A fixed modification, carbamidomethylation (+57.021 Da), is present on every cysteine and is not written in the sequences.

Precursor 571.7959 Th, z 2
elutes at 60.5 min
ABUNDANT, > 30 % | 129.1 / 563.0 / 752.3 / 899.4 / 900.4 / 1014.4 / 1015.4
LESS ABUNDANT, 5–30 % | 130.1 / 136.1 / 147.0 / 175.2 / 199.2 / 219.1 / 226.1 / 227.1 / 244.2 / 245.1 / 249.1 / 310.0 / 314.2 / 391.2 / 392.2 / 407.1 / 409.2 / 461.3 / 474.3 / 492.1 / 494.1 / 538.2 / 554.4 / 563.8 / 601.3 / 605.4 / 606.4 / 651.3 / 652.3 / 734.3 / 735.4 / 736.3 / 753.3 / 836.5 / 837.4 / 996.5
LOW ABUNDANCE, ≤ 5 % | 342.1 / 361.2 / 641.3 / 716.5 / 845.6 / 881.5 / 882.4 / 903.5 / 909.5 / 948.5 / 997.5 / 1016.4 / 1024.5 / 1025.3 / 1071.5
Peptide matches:
- KDFTLEFSR	0.99
Theoretical neutral mass: 1141.5768 Da
Bond coverage: 7 of 8
Source protein: Calcium-transporting ATPase (atp2a1, Q642Z0)
Organism: Danio rerio
Neutral mass: 1141.577 Da
Residues the ladder does not order: F7-S8
Annotated peaks:
175.2	y1
226.1	b2-H2O
244.2	b2
391.2	b3
409.2	y3
474.3	b4-H2O
492.1	b4
538.2	y4
563.0	p-H2O 2+
605.4	b5
651.3	y5
652.3	y5 iso1
716.5	b6-H2O
735.4	y6-NH3
752.3	y6
753.3	y6 iso1
882.4	y7-NH3
899.4	y7
900.4	y7 iso1
996.5	y8-H2O
1014.4	y8
1015.4	y8 iso1

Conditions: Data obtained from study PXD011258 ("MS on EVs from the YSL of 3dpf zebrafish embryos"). This one is from Danio rerio. Experimental condition: material: extracellular vesicles. Digestion enzyme: trypsin. The instrument was LTQ Orbitrap, and the fragmentation method was HCD. Fragment m/z values are accurate only to about 0.5.